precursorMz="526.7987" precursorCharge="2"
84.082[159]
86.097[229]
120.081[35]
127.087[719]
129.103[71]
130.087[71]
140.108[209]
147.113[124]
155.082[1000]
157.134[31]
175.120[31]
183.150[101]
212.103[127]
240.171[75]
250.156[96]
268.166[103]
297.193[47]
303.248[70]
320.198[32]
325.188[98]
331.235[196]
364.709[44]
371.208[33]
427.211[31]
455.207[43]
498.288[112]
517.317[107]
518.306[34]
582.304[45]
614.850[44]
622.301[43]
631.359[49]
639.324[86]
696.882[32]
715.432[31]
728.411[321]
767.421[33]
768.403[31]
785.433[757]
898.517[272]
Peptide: GPLGPNWK[Propionyl]K
Confidence: 90%
Alternative assignments: n/a
PTMs: propionylation on K8; Chemical formula: C50H77N13O12; Calculated monoisotopic mass: 1051.5815 Da; Precursor mass error: +1.3 ppm; Share of listed intensity explained: 85%; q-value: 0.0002; Protein match: Phosphatidylinositol transfer protein beta isoform (PITPNB, P48739); Residues: 171-179; Species: Homo sapiens; Observed mass: 1051.583 Da
Annotated peaks: 155.082: b2+; 785.433: y6+; 127.087: a2+; 728.411: y5+; 898.517: y7+; 86.097: L/I immonium; 331.235: y2+; 84.082: K-NH3 immonium; 212.103: internal-PN; 147.113: y1+; 498.288: y8++; 517.317: y3+; 268.166: b3+; 325.188: b4+; 250.156: b3-H2O+; 240.171: a3+; 129.103: y1-H2O+; 130.087: y1-NH3+; 631.359: y4+; 297.193: a4+; 582.304: internal-PNWK[Propionyl]; 364.709: y5++; 455.207: internal-GPNW; 371.208: internal-WK[Propionyl]; 768.403: y6-NH3+

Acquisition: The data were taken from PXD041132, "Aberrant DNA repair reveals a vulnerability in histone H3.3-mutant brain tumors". In terms of species, the sample is from Homo sapiens. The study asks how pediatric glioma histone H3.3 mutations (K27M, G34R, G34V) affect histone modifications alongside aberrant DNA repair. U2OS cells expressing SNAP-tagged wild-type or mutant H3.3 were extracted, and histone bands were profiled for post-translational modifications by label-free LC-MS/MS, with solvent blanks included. Recorded for this sample: strain: U2OS; material: cells (histone gel bands from total extract). Digestion enzyme: trypsin. These are HCD spectra acquired on Q Exactive HF.